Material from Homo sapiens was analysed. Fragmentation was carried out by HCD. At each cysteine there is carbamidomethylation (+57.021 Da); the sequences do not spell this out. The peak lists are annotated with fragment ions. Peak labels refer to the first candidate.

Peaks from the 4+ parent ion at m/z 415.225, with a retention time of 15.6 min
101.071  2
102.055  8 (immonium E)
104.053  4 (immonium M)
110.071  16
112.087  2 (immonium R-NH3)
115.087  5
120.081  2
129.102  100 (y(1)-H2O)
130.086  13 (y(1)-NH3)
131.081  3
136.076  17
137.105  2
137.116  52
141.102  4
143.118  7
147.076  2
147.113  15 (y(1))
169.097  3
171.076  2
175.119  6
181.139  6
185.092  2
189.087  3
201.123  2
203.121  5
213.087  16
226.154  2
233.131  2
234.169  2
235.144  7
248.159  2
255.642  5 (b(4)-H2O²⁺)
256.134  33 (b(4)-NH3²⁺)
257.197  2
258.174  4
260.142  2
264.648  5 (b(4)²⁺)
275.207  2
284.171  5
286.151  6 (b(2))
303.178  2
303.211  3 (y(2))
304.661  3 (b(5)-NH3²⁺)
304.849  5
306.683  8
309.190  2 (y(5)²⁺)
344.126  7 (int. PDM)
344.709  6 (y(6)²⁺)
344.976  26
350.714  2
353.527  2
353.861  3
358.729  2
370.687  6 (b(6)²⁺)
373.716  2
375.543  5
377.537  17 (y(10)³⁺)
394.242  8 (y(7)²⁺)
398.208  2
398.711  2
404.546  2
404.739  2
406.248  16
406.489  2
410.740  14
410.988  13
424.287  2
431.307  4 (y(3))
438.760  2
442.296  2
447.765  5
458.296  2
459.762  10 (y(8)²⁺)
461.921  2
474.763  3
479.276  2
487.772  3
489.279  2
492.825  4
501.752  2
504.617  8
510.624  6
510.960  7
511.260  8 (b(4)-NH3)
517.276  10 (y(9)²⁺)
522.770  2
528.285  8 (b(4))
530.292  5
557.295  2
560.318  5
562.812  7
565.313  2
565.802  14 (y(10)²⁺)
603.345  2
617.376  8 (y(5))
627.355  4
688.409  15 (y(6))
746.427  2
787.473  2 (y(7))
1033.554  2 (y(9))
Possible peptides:
1. REKNPDMVAGEKRK	99%
Protein match: Eukaryotic translation initiation factor 2 subunit 2 (EIF2S2, P20042)
Protein's organism: Homo sapiens
Neutral mass: 1656.871 Da